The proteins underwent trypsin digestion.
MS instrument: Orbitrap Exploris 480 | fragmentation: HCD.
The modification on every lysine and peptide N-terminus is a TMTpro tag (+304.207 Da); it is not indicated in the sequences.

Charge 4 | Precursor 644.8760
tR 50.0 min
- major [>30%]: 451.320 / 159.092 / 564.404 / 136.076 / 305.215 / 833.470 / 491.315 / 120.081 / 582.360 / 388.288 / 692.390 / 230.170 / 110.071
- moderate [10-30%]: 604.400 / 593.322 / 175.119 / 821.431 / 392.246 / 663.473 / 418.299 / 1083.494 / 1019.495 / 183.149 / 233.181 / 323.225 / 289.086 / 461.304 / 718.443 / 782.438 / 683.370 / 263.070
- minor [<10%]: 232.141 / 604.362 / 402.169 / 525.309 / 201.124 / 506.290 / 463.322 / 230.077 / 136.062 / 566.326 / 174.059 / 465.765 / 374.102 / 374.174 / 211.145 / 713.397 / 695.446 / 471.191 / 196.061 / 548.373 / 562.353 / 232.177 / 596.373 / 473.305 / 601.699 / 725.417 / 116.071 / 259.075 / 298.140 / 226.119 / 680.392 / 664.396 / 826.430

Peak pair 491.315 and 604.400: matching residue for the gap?
Measured gap 113.085 versus residue mass 113.084: a match to leucine or isoleucine (L/I).

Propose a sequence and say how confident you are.
1. SVINDPIYKENIMK | 0.99

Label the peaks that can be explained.
136.08: Imm-Y
305.22: tag ion
392.25: b1+
451.32: y1+
463.32: a2+
473.31: b2-H2O+
491.32: b2+
582.36: y2+
604.40: b3+
695.45: y3+
718.44: b4+
725.42: int YKE
833.47: b5+

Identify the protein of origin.
UDP-glucuronosyltransferase 2B17 (UGT2B17, O75795), residues 432 to 445.